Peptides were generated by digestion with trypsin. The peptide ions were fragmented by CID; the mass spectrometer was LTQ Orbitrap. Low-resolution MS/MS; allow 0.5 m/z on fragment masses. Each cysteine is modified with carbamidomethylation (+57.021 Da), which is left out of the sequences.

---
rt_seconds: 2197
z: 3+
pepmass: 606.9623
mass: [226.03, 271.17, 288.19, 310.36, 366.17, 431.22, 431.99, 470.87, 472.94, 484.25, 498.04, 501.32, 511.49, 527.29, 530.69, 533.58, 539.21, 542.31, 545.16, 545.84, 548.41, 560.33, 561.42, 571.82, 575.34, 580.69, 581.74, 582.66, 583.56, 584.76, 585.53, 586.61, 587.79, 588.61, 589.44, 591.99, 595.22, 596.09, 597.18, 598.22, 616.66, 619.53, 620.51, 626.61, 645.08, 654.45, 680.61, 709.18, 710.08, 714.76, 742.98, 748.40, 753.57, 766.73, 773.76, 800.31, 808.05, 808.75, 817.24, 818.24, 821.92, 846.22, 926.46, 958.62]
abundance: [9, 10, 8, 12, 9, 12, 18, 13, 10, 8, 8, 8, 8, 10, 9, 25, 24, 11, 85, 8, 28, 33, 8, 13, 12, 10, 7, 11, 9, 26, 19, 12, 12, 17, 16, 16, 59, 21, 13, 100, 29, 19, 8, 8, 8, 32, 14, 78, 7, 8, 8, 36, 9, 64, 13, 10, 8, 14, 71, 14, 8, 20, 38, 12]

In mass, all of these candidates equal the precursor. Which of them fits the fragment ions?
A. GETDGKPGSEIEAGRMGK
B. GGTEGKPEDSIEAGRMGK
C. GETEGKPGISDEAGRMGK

Option A. Matched b and y ion counts: 16 for A, 12 for B and 11 for C.

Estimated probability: 99%
Assignments: b3 at 288.19, y16^3 at 545.16, y5 at 548.41, y12^2 at 616.66, y6 at 619.53, y6 M+1 at 620.51, y13^2 at 680.61, y14^2 at 709.18, b15^2 at 742.98, y7 at 748.40, y15^2 at 766.73, y16^2 at 817.24, b10 at 958.62